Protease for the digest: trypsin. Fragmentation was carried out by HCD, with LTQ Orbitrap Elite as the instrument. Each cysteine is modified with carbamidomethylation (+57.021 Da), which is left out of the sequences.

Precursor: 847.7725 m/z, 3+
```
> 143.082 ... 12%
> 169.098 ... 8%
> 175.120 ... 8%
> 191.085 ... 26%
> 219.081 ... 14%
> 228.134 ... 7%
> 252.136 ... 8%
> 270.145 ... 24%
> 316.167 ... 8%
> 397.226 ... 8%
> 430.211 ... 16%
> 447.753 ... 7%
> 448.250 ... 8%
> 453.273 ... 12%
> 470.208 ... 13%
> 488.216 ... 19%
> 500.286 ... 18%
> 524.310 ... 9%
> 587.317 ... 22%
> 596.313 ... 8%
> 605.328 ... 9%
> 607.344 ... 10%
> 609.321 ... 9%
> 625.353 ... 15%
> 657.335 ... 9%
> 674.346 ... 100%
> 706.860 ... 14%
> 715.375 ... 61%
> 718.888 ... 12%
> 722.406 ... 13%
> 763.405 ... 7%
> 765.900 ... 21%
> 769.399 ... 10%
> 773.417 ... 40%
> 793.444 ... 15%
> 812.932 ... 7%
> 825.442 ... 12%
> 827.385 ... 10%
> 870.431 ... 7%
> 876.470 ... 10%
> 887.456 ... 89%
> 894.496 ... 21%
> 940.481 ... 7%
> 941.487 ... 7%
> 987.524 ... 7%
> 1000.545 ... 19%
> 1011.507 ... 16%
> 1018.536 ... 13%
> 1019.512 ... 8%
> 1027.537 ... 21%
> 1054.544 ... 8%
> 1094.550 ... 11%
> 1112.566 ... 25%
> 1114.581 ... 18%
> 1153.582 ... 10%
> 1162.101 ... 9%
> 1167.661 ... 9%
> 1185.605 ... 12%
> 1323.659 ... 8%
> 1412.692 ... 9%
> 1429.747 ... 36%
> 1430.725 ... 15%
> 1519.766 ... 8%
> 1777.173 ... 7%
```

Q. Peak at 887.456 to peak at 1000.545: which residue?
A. A residue mass of 113.084, that of leucine or isoleucine (L/I), matches the observed gap of 113.089.

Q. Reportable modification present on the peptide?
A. Negative.

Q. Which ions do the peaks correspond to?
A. y1 at 175.120, y4 at 500.286, y5 at 587.317, y6 at 674.346, y7 at 773.417, y8 at 887.456, y9 at 1000.545, y10 at 1114.581, y11 at 1185.605, y13 at 1429.747, y13^2 at 715.375, y14^2 at 765.900, y19^2 at 1027.537, y22^2 at 1162.101, b2 at 219.081, b5 at 488.216, b8 at 827.385, b9 at 940.481, b10 at 1011.507, b11 at 1112.566, y8-17 at 870.431, y13-17 at 1412.692, y13-17^2 at 706.860, y19-18^2 at 1018.536, y22-17^2 at 1153.582, b5-18 at 470.208, b11-18 at 1094.550, a2 at 191.085, internal PA at 169.098, internal NL at 228.134, internal PAT-18 at 252.136, internal PAT at 270.145, internal PFA at 316.167, internal PFAN at 430.211, internal PLEL at 453.273, internal PLELA at 524.310, internal PATPLE at 609.321, internal PLELAT at 625.353, internal PFANLN at 657.335, b9 iso1 at 941.487

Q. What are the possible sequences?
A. SMPATPLELATPFANLNVSSPLDR, probability 0.99

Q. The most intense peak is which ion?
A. m/z 674.346 is y6: the last 6 residues (SSPLDR), charge 1+.

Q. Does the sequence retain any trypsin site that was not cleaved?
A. None were missed.